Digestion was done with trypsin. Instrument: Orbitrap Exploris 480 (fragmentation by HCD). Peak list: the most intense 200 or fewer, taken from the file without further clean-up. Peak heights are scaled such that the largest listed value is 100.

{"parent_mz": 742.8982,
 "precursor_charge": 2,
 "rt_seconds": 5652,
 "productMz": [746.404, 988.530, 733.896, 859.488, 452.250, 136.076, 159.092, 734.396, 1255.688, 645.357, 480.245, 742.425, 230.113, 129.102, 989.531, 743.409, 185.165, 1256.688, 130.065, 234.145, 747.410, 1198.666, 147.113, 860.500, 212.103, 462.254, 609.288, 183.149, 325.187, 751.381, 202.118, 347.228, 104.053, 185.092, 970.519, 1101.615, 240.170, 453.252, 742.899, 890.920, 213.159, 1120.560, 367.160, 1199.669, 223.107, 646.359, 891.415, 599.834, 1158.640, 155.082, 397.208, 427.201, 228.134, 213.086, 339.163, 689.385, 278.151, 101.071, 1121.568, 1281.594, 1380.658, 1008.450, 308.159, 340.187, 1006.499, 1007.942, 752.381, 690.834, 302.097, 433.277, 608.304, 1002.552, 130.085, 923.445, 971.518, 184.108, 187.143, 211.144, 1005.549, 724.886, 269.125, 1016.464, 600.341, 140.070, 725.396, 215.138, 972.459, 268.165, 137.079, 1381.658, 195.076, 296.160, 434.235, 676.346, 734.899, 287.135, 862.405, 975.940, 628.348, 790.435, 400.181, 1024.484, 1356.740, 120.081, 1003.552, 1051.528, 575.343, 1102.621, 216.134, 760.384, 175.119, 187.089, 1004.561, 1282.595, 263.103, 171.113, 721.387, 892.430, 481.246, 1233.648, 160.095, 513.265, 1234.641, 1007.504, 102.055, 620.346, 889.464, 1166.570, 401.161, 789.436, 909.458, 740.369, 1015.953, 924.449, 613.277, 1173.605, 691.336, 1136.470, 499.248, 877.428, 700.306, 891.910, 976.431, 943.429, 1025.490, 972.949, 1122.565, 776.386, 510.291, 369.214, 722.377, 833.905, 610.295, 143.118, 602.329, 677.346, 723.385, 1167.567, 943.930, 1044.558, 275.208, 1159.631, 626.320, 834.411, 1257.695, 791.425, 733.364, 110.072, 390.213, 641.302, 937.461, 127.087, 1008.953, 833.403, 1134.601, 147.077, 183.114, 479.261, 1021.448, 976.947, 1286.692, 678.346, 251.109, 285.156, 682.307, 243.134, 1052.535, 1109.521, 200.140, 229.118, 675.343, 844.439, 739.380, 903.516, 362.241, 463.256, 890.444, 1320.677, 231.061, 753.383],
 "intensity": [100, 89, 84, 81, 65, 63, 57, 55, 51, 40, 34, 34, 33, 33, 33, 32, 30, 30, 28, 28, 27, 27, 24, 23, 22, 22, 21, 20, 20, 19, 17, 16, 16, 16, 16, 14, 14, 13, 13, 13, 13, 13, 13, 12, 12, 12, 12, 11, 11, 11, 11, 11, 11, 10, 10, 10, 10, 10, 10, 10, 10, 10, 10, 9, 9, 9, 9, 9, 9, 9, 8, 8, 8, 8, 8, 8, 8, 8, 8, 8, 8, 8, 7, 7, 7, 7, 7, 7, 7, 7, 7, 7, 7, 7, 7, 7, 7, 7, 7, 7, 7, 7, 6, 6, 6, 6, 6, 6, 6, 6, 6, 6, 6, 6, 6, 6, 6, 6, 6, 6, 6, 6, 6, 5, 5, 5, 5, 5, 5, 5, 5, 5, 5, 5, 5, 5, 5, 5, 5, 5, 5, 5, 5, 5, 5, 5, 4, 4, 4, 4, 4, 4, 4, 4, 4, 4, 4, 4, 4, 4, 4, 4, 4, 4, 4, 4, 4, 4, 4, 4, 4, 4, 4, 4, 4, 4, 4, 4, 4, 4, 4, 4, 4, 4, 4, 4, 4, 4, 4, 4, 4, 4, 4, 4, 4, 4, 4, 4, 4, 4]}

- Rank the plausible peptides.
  {"QTGPIEIGNIDLSK": 0.99}

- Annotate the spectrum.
  147.113 → y1
234.145 → y2
347.228 → y3
462.254 → y4
575.343 → y5
689.385 → y6
746.404 → y7
859.488 → y8
988.530 → y9
1101.615 → y10
1198.666 → y11
599.834 → y11^2+
1255.688 → y12
628.348 → y12^2+
1356.740 → y13
230.113 → b2
287.135 → b3
626.320 → b6
129.102 → y1-H2O
130.085 → y1-NH3
216.134 → y2-H2O
970.519 → y9-H2O
212.103 → b2-H2O
213.086 → b2-NH3
269.125 → b3-H2O
367.160 → b4-NH3
479.261 → b5-H2O
480.245 → b5-NH3
608.304 → b6-H2O
609.288 → b6-NH3
721.387 → b7-H2O
722.377 → b7-NH3
1120.560 → b11-H2O
1233.648 → b12-H2O
1320.677 → b13-H2O
101.071 → a1
202.118 → a2
733.896 → prec-H2O^2+
742.899 → prec^2+
127.087 → internal GP-CO
143.118 → internal IG-CO
155.082 → internal GP
171.113 → internal IG
183.149 → internal PI-CO
211.144 → internal PI
215.138 → internal IE-CO
229.118 → internal ID
243.134 → internal IE
268.165 → internal GPI
285.156 → internal IGN
340.187 → internal PIE
369.214 → internal TGPI
397.208 → internal GPIE
400.181 → internal GNID
510.291 → internal PIEIG
102.055 → imm. E
463.256 → y4 M+1
481.246 → b5-NH3 M+1
600.341 → y11^2+ M+1
610.295 → b6-NH3 M+1
734.396 → prec-H2O^2+ M+1
734.899 → prec-H2O^2+ M+2
747.410 → y7 M+1
971.518 → y9-H2O M+1
989.531 → y9 M+1
1102.621 → y10 M+1
1121.568 → b11-H2O M+1
1122.565 → b11-H2O M+2
1199.669 → y11 M+1
1234.641 → b12-H2O M+1
1256.688 → y12 M+1
1257.695 → y12 M+2
Likely co-fragmented peptide: GAVVGVIDINETVAK (2+, m/z 742.92): b3 228.134, y8 889.464, y9 1002.552, y11 1158.640